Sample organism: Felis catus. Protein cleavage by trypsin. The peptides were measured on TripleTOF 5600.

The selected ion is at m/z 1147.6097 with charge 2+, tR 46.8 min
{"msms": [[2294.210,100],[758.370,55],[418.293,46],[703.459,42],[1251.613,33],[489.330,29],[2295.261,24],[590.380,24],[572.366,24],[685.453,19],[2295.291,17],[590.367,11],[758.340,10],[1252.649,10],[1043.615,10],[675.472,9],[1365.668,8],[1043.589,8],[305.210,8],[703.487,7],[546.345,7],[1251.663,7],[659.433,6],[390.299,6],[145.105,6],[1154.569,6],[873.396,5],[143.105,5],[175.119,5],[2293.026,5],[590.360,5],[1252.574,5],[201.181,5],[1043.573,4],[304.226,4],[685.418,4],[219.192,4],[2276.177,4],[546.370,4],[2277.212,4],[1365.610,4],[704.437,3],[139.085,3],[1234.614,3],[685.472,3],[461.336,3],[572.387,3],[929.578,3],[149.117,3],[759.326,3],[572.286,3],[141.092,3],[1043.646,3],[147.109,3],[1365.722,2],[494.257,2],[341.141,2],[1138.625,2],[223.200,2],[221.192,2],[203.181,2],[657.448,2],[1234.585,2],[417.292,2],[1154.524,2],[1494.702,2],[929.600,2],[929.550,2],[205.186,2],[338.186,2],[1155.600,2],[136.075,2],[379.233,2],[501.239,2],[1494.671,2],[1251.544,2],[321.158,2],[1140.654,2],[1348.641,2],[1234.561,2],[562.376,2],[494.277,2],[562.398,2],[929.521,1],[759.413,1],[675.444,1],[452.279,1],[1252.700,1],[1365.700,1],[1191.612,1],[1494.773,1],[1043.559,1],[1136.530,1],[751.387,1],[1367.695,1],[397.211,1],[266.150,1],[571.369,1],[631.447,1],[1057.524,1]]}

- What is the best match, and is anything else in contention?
  (itraq8)-LATLPENPPAIDWAYYR
Confidence: very strong

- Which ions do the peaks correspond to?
  imm(Y) (136.075), y1+ (175.119), int PPA (266.150), y2-NH3+ (321.158), y2+ (338.186), int PPAI (379.233), a1+ (390.299), int PAID (397.211), b1+ (418.293), a2+ (461.336), b2+ (489.330), int PPAID (494.257), y3+ (501.239), a3+ (562.376), y4+ (572.286), b3-H2O+ (572.366), b3+ (590.380), a4+ (675.472), b4-H2O+ (685.453), b4+ (703.459), y5+ (758.370), y6+ (873.396), b6+ (929.550), b7+ (1043.615), y8+ (1057.524), y9-H2O+ (1136.530), parent-H2O++ (1138.625), b8+ (1140.654), y9+ (1154.569), y10-NH3+ (1234.585), y10+ (1251.613), y11-NH3+ (1348.641), y11+ (1365.668), y12+ (1494.702), parent+ (2294.210)

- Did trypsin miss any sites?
  No missed cleavages.

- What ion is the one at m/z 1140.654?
  The ion b8+ accounts for m/z 1140.654: the first 8 residues (LATLPENP), charge 1+.

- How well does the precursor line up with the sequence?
  Computed m/z 1147.6098, giving -0.1 ppm error.

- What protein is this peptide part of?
  ATP synthase subunit d, mitochondrial (ATP5PD, A0ABI8AKQ6), residues 42 to 58.